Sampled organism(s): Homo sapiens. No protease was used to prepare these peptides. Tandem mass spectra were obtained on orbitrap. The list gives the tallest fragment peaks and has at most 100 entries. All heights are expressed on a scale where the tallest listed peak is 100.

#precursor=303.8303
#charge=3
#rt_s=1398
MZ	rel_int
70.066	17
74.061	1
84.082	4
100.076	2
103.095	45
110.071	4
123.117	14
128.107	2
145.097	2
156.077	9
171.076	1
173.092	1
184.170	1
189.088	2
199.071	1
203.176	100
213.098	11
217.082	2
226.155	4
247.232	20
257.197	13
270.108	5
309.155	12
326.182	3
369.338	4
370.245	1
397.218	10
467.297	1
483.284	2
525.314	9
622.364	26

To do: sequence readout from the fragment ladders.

The precursor, m/z 303.8303 with charge state 3+, has neutral mass 908.469 Da.

Starting from water plus a proton (19.018), the y series reads from the C-terminus:
y1 156.077: +137.059 = H
y2 213.098: +57.021 = G
y3 326.182: +113.084 = L/I
y4 397.218: +71.036 = A
y5 525.314: +128.096 = K
y6 622.364: +97.050 = P
From the end of the y ladder to the whole peptide (MH+): 287.11 = a gap (could be T + W, in either order)

Reading, N- to C-terminus: [gap 287.11]PKALGH (unresolved stretches are given as masses). L = Leu or Ile.

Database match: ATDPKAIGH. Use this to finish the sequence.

287.11: ATD, 287.112 by calculation
Total: 908.472 Da calculated, 908.469 Da from the precursor.

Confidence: 99%
Peak identities: y6 (622.364), immonium P (70.066), y2 (213.098), y4 (397.218), y5 (525.314), y1 (156.077), b3-H2O (270.108), immonium H (110.071), immonium K-NH3 (84.082), y3 (326.182), a2 (145.097), b2 (173.092), KAIG internal (370.245), immonium T (74.061), PKAIG internal (467.297)